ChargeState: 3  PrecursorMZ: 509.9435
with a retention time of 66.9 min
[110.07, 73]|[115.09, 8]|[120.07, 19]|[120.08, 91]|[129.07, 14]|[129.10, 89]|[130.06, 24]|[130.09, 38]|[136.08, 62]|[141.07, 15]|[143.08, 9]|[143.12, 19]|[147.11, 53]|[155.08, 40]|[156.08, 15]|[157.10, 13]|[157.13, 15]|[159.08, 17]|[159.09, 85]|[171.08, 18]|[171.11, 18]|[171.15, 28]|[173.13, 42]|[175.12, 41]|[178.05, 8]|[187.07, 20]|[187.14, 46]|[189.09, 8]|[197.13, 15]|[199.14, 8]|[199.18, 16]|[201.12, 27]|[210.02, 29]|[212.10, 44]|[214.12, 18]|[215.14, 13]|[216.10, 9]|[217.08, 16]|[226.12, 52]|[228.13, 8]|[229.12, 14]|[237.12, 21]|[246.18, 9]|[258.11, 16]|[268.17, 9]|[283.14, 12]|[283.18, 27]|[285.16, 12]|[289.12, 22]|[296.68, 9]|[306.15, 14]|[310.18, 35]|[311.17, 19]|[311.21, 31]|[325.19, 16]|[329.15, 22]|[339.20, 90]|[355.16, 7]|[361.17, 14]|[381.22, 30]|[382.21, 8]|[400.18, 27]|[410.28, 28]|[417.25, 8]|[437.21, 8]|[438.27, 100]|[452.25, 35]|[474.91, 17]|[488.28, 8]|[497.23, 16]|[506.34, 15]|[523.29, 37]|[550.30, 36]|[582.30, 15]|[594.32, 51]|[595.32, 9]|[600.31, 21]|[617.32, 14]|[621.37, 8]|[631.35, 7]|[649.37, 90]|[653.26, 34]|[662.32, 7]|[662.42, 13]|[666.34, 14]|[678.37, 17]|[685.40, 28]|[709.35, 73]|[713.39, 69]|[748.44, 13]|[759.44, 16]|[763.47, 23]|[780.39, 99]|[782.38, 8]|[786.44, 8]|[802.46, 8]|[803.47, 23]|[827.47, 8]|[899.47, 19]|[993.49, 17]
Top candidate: PGALVPGGVADAAAAYK
Confidence: 99%
Modifications: none
Theoretical neutral mass: 1526.8093 Da
Error: -0.4 ppm
Explained intensity: 47%
Cleavages seen: 13 of 16
From protein: Elastin (ELN, P15502)
Protein positions: 88-104
Species: Homo sapiens
Annotation:
* 129.10 = y1-H2O
* 130.09 = y1-NH3
* 136.08 = imm Y
* 147.11 = y1
* 155.08 = b2
* 212.10 = int PGG
* 214.12 = int GGV
* 226.12 = b3
* 228.13 = int GVA
* 258.11 = int ADA
* 285.16 = int GGVA
* 306.15 = int AAY
* 310.18 = y2
* 311.17 = int VPGG
* 311.21 = a4
* 329.15 = int ADAA
* 339.20 = b4
* 381.22 = y3
* 410.28 = a5
* 438.27 = b5
* 452.25 = y4
* 497.23 = int PGGVAD
* 523.29 = y5
* 594.32 = y6
* 621.37 = a8
* 649.37 = b8
* 678.37 = y15-H2O 2+
* 709.35 = y7
* 748.44 = b9
* 780.39 = y8

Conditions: Organism(s): Homo sapiens. Dissociation method: HCD.